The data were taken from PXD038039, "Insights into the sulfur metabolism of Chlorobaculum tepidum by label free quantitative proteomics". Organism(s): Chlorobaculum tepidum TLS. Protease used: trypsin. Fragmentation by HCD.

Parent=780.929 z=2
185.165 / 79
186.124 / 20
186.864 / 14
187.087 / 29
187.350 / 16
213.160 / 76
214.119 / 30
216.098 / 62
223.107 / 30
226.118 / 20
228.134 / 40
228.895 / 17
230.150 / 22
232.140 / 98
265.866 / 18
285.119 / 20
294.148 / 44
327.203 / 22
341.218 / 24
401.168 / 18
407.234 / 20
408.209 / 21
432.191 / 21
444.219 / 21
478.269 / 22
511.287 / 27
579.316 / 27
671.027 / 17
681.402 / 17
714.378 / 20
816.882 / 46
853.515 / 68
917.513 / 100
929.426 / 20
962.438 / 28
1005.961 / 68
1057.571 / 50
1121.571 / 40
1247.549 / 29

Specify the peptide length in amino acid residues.
15 amino acid residues.

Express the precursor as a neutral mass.
In daltons, 1559.843, from (m/z − 1.00728) × 2.

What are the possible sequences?
IVAGVGM[Oxidation]PQLTAIM[Oxidation]K
Reliability: high
Alternative assignments: none

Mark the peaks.
a2 (185.165) | b2 (213.160) | internal GVG (214.119) | internal VAG (228.134) | y2-CH4SO (230.150) | y2 (294.148) | internal VAGV (327.203) | b4 (341.218) | y3 (407.234) | y4 (478.269) | internal PQLTA (511.287) | y5 (579.316) | y8-CH4SO (853.515) | y8 (917.513) | y10-CH4SO (1057.571) | y10 (1121.571)

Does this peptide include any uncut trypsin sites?
Missed cleavages: none.

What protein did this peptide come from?
Inosine-5'-monophosphate dehydrogenase (guaB, Q8KCW4), residues 312 to 326.